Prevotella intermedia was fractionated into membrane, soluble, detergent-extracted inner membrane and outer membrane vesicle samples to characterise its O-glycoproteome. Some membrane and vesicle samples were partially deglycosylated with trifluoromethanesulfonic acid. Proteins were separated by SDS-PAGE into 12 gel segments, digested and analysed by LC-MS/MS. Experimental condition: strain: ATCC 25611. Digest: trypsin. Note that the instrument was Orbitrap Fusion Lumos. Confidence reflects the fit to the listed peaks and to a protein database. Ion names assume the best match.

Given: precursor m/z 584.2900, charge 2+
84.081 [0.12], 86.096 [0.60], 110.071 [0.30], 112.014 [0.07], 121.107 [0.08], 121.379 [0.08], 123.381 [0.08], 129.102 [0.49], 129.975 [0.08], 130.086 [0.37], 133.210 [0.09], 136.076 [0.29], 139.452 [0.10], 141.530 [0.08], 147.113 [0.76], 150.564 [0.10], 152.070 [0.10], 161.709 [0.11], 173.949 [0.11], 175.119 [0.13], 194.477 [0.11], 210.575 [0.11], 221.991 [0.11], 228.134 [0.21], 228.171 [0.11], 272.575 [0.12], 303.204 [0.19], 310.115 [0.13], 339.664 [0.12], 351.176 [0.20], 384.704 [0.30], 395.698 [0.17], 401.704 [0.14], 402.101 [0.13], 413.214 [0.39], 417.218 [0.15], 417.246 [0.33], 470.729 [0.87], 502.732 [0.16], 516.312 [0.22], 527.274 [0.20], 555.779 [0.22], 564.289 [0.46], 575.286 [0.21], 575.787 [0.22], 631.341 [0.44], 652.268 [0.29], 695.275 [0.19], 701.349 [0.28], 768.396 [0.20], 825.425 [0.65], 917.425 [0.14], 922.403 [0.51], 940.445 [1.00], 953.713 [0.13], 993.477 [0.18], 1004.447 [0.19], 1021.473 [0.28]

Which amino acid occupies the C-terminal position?
It is lysine (K).

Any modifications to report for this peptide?
No, none.

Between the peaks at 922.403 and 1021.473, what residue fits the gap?
The distance between the peaks is 99.070, which fits the residue mass of valine (V), 99.068.

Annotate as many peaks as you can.
y1 = 147.113; y3 = 303.204; y4 = 417.246; y5 = 516.312; y6 = 631.341; y7 = 768.396; y7²⁺ = 384.704; y8 = 825.425; y8²⁺ = 413.214; y9 = 940.445; y9²⁺ = 470.729; y10²⁺ = 527.274; y11²⁺ = 555.779; b3 = 228.134; b7 = 652.268; b10 = 922.403; b11 = 1021.473; y1-H2O = 129.102; y1-NH3 = 130.086; y2-H2O = 228.171; b11-NH3 = 1004.447; b11-NH3²⁺ = 502.732; a11 = 993.477; precursor-H2O²⁺ = 575.286; internal DGH = 310.115; K-NH3 immonium = 84.081; L/I immonium = 86.096; H immonium = 110.071; precursor-H2O²⁺ M+1 = 575.787

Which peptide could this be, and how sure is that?
- GGIDGHDVNGVK (confidence 99%)

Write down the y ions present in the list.
y1, y3, y4, y5, y6, y7, y8, y9, y10 and y11.

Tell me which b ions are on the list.
b3, b7, b10 and b11.

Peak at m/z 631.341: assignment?
The peak at m/z 631.341 belongs to y6, i.e. the last 6 residues (DVNGVK), charge 1+.

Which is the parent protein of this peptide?
DUF2723 domain-containing protein (CLI71_05220, A0A2A6EG61), residues 473 to 484; the same sequence is also encoded elsewhere (other genes: 5).